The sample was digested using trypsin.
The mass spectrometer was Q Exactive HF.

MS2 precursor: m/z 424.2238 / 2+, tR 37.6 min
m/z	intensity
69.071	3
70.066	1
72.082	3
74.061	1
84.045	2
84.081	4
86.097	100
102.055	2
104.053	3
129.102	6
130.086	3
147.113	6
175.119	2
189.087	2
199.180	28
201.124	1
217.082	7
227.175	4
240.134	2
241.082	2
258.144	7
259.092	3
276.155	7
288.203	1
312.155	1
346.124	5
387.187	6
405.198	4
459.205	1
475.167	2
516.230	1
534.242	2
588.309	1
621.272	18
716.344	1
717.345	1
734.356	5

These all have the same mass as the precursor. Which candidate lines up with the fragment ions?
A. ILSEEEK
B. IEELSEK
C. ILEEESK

The answer is A. Matched b and y ions: 7 for A, 3 for B and 4 for C.

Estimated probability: 0.99
Interpreted peaks:
ion	m/z
imm. E-H2O	84.045
imm. K-NH3	84.081
imm. L/I	86.097
imm. E	102.055
y1-H2O+	129.102
y1-NH3+	130.086
y1+	147.113
int. SE-CO	189.087
a2+	199.180
int. LS	201.124
int. SE	217.082
b2+	227.175
int. EE-H2O	241.082
y2-H2O+	258.144
int. EE	259.092
y2+	276.155
int. SEE	346.124
y3-H2O+	387.187
y3+	405.198
int. LSEE	459.205
int. SEEE	475.167
y4-H2O+	516.230
y4+	534.242
y5+	621.272
y6-H2O+	716.344
y6+	734.356